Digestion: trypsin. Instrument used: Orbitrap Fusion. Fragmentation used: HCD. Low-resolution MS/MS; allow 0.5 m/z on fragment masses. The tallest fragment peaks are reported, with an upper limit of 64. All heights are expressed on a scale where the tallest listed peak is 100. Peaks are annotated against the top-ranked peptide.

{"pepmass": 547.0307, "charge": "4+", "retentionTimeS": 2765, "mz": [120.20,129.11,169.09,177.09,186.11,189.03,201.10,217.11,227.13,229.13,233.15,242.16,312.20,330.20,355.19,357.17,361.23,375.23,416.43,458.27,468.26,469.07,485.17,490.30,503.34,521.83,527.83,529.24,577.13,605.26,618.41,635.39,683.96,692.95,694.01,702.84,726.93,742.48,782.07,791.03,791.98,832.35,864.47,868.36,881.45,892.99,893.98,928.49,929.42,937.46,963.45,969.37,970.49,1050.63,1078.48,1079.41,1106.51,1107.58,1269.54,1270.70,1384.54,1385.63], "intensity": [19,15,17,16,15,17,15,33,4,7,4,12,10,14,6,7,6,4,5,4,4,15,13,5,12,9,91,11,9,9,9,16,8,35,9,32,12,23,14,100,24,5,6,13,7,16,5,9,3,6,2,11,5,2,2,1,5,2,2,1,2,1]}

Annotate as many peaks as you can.
416.43 = y3, 503.34 = y4, 618.41 = y5, 1106.51 = y9, 635.39 = y10^2+, 692.95 = y11^2+, 742.48 = y12^2+, 791.03 = y13^2+, 527.83 = y13^3+, 864.47 = y14^2+, 892.99 = y15^2+, 928.49 = y16^2+, 217.11 = b2, 330.20 = b3, 201.10 = b4^2+, 458.27 = b5, 605.26 = b6, 129.11 = y1-H2O, 683.96 = y11-H2O^2+, 782.07 = y13-H2O^2+, 312.20 = b3-H2O, 189.03 = a2, 120.20 = immonium F, 1107.58 = y9 M+1

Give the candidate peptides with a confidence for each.
- TDLAGFPVDYHTHLDSLRK, probability 0.99

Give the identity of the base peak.
The ion y13^2+ accounts for m/z 791.03: the last 13 residues (PVDYHTHLDSLRK), charge 2+.

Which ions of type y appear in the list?
y3, y4, y5, y9, y10, y11, y12, y13, y14, y15 and y16.